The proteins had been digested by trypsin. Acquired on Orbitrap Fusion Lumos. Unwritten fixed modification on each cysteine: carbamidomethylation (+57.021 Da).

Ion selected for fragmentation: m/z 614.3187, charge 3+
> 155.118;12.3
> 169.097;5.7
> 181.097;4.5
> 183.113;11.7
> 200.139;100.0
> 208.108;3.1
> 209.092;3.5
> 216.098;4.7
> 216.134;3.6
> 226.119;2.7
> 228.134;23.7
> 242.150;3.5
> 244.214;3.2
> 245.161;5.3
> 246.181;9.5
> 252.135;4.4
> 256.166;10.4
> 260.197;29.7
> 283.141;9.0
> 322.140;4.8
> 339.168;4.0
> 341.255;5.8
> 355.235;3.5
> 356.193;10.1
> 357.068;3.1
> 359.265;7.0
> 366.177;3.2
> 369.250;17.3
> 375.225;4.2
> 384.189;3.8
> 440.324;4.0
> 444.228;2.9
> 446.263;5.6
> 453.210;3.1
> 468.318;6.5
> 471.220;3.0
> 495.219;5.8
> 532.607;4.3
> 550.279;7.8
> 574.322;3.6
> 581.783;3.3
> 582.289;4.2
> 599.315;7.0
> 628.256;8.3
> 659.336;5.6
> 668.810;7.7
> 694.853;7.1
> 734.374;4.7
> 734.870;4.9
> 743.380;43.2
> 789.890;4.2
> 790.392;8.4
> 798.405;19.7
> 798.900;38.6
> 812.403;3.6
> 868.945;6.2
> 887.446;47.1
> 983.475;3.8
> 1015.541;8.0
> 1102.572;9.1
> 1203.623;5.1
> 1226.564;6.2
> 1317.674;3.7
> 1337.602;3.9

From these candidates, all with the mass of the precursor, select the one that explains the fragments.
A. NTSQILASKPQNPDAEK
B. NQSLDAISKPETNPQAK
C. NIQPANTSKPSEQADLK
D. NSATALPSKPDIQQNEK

The peptide is NIQPANTSKPSEQADLK (C). b and y ions matched: 1 for A, 1 for B, 16 for C and 0 for D.

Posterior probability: 99%
Ion assignments:
* 169.097 = int PA
* 200.139 = a2
* 216.098 = int NT
* 216.134 = int SK
* 226.119 = int QP
* 228.134 = b2
* 242.150 = int IQ
* 260.197 = y2
* 283.141 = int PAN
* 339.168 = b3-NH3
* 356.193 = b3
* 375.225 = y3
* 384.189 = int PANT
* 444.228 = y8++
* 446.263 = y4
* 471.220 = int PANTS
* 574.322 = y5
* 599.315 = int PANTSK
* 628.256 = int PSEQAD
* 659.336 = y12++
* 694.853 = y13++
* 734.374 = y14-H2O++
* 734.870 = y14-NH3++
* 743.380 = y14++
* 790.392 = y7
* 798.405 = y15-H2O++
* 798.900 = y15-NH3++
* 887.446 = y8
* 1015.541 = y9
* 1102.572 = y10
* 1203.623 = y11
* 1317.674 = y12